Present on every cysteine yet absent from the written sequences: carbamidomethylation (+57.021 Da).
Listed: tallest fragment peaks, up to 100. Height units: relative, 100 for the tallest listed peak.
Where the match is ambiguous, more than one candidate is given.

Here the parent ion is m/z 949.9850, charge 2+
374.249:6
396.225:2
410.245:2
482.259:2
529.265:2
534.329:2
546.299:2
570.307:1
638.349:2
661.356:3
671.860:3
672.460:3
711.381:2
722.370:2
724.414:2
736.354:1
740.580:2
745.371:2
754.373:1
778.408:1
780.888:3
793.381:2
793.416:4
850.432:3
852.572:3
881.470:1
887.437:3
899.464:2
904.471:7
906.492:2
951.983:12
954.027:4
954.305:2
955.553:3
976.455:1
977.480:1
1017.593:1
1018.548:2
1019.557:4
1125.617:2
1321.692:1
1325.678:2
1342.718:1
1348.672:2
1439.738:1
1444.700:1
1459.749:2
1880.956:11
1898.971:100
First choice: EALENPVELLMNGDAKR [0.90]
Mods: none
Precursor mass error: -0.7 ppm
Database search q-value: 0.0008
Fragment matches: 374.249 y3, 546.299 y5, 904.471 y8, 1342.718 y12, 671.860 y12^2+, 793.416 y14^2+, 529.265 y5-NH3, 887.437 y8-NH3, 1325.678 y12-NH3, 1439.738 y13-NH3, 736.354 b7-NH3, 977.480 b9-H2O, 1898.971 parent

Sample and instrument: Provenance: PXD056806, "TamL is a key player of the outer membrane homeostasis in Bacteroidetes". Origin (species): Flavobacterium johnsoniae. The sample: medium: CYE medium. Digestion: trypsin. These spectra were measured on timsTOF Pro.